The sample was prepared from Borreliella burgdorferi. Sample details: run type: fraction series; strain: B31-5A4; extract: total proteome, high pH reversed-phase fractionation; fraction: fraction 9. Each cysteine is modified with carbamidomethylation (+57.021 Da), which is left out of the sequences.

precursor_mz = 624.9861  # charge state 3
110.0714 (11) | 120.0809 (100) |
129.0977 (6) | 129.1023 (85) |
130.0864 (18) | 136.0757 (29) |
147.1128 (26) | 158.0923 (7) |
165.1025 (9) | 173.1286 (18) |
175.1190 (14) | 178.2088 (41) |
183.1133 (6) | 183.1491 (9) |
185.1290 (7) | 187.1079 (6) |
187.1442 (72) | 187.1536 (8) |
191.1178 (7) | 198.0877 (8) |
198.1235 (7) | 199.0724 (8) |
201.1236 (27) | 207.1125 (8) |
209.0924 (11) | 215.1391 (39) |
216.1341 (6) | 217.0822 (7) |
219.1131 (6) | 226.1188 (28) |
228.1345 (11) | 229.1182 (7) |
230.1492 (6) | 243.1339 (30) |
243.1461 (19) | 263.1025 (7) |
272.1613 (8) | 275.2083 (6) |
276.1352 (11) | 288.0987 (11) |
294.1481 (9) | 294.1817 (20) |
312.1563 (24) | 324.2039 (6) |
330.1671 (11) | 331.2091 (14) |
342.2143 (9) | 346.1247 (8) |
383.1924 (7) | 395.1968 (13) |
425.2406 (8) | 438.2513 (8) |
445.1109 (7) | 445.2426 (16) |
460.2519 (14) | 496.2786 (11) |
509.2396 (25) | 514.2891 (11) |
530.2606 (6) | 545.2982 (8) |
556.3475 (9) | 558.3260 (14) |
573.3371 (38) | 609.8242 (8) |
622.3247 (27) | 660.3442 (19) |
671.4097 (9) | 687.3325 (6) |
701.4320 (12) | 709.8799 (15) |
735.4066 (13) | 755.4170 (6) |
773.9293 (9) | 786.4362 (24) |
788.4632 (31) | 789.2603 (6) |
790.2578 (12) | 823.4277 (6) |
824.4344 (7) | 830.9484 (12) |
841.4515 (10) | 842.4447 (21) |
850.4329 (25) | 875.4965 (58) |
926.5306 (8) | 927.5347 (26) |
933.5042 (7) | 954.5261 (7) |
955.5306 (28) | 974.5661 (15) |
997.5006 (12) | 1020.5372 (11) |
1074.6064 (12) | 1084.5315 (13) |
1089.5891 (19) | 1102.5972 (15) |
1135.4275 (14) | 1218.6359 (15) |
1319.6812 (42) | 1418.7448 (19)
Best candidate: LESIAFQSFDILNTM[Oxidation]K
Reliability: 0.99
Calculated mass: 1871.9339 Da
Mass error: +1.4 ppm
Bonds covered: 12 of 15
Order taken from the database: L1-E2, I4-A5, F6-Q7
Matched peaks: 147.1128 (y1) | 294.1481 (y2) | 395.1968 (y3) | 509.2396 (y4) | 622.3247 (y5) | 735.4066 (y6) | 850.4329 (y7) | 997.5006 (y8) | 1084.5315 (y9) | 243.1339 (b2) | 330.1671 (b3) | 514.2891 (b5) | 129.1023 (y1-H2O) | 130.0864 (y1-NH3) | 230.1492 (y2-CH4SO) | 276.1352 (y2-H2O) | 445.2426 (y4-CH4SO) | 558.3260 (y5-CH4SO) | 671.4097 (y6-CH4SO) | 786.4362 (y7-CH4SO) | 933.5042 (y8-CH4SO) | 1020.5372 (y9-CH4SO) | 312.1563 (b3-H2O) | 425.2406 (b4-H2O) | 496.2786 (b5-H2O) | 215.1391 (a2) | 272.1613 (int SIA) | 460.2519 (int IAFQ) | 120.0809 (imm. F)